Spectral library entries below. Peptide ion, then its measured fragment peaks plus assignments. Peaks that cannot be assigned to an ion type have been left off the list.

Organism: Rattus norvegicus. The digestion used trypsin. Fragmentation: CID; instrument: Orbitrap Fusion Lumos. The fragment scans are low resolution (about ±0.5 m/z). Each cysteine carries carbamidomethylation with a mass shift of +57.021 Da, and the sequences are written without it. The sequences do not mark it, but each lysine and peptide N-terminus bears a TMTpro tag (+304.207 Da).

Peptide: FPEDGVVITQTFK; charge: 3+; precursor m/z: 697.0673
1161.7, 16% = b8
1048.6, 15% = b7
949.5, 16% = b6
827.6, 9% = y4
809.5, 11% = y4-H2O
746.6, 89% = b11^2
737.6, 44% = b11-H2O^2
686.9, 9% = b10-H2O^2
632.1, 38% = b9^2
623.1, 28% = b9-H2O^2
599.5, 16% = y2 13C
598.4, 69% = y2
581.5, 57% = b8^2
525.0, 45% = b7^2
475.5, 19% = b6^2
451.4, 100% = y1
Reliability: 99%

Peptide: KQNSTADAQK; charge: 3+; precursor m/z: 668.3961
1138.6, 7% = y8
837.5, 14% = y5 13C
836.5, 21% = y5
777.3, 28% = b9^2
766.5, 15% = y4 13C
765.4, 23% = y4
737.5, 7% = b1
713.2, 34% = b8^2
677.7, 78% = b7^2
651.4, 45% = y3 13C
650.5, 100% = y3
620.2, 48% = b6^2
584.6, 40% = b5^2
580.5, 11% = y2 13C
579.4, 22% = y2
490.5, 17% = b3^2
452.3, 9% = y1 13C
451.3, 40% = y1
369.3, 6% = b1^2
Reliability: 99%

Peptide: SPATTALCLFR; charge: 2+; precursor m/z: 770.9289
1366.8, 9% = b10
1150.6, 29% = y10 13C
1149.6, 100% = y10
1106.5, 8% = b8
981.5, 11% = y8
881.5, 13% = y7 13C
880.6, 26% = y7
762.1, 40% = precursor-H2O^2
744.3, 7% = b5-H2O
708.5, 8% = y5
661.5, 10% = b4
392.3, 44% = b1
305.1, 7% = y2-NH3
Reliability: 99%